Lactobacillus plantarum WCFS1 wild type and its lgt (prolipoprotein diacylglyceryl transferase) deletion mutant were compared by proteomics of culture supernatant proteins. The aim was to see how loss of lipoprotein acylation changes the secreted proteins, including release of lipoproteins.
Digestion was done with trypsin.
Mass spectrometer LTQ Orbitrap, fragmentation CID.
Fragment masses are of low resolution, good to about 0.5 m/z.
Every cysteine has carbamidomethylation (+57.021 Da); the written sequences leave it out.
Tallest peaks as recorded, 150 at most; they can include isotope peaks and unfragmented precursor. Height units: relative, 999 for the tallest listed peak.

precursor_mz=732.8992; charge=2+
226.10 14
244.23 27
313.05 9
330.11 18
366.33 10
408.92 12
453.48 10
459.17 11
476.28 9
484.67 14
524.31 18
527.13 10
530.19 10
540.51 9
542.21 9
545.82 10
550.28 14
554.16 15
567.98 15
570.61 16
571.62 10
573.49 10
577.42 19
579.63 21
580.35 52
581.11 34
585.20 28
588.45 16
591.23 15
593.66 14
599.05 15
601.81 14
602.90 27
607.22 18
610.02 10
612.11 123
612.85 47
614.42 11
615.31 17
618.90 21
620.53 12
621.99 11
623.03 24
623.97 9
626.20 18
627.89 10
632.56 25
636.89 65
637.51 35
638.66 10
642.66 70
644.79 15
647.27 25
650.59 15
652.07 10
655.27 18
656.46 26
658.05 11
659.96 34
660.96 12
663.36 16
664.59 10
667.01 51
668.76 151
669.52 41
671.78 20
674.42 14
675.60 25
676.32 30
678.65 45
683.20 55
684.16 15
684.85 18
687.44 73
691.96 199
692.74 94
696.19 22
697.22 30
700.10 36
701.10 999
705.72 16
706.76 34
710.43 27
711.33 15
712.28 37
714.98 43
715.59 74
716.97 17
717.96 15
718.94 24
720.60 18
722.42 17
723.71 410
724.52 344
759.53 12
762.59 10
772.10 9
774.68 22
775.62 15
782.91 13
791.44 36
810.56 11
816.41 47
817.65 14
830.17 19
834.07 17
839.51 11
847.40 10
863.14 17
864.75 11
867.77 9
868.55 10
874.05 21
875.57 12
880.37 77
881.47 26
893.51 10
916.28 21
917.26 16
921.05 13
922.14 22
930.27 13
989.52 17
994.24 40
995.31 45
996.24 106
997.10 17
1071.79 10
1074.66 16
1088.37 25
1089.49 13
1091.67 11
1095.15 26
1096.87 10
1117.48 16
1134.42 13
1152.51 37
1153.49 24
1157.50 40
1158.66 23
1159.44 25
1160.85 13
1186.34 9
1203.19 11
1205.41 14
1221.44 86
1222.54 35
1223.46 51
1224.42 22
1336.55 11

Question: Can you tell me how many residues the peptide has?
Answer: Residues: 13.

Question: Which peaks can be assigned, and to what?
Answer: 244.23 is y2 +PK, 880.37 is y7, 994.24 is y8 +N, 1152.51 is y10 +GT, 1223.46 is y11 +A, 612.11 is y11++, 668.76 is y12++ +I, 585.20 is b6, 1221.44 is b11, 723.71 is prec-H2O++, 881.47 is y7 13C, 1153.49 is y10 13C, 1222.54 is b11 13C, 1224.42 is y11 13C

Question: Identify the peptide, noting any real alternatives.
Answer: KIAGTNPKTYM[Oxidation]PK, very high, 99%

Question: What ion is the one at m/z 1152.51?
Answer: Peak m/z 1152.51 -> y10: the last 10 residues (GTNPKTYMPK), charge 1+.